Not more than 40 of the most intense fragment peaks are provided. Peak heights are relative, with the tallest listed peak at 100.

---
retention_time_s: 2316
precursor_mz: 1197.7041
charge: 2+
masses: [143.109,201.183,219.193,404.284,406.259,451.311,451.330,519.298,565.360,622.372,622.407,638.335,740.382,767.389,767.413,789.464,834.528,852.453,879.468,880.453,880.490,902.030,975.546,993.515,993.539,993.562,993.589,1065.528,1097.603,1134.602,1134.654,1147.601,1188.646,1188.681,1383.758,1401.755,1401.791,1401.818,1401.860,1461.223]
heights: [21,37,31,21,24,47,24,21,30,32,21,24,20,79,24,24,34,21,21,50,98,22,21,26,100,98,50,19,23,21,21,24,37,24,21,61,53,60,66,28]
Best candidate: (itraq8)-TMTEIIPGLQGDIVGNK(itraq8)
Conf.: very strong, 99%
PTMs: an iTRAQ 8-plex tag on the N-terminus and an iTRAQ 8-plex tag on K17; Molecular formula: C91[13C]14H180N26[15N]2O32S; Precursor error: +20.3 ppm; Explained intensity: 39%; Cleavages seen: 9 of 16; Stretches of unproven order: M2-E4, P7-L9, Q10-D12, I13-V14
Fragment ions: {"b1": 406.259, "y1": 451.311, "b2-H2O": 519.298, "y2": 565.360, "y3": 622.372, "b4": 767.389, "y5": 834.528, "b5": 880.490, "b6-H2O": 975.546, "b6": 993.562, "y8": 1134.654, "precursor-H2O²⁺": 1188.681, "y11": 1401.791}

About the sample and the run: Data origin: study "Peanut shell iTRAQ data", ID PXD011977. Sample species: Arachis hypogaea. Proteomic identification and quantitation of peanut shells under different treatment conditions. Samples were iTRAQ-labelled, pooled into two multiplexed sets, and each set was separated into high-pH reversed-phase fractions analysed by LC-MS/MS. Recorded for this sample: run type: fraction series; material: shell; extract: high-pH reversed-phase peptide fraction; itraq channels: mixed treatment conditions. The protein sample was treated with trypsin for digestion. Instrument | TripleTOF 5600.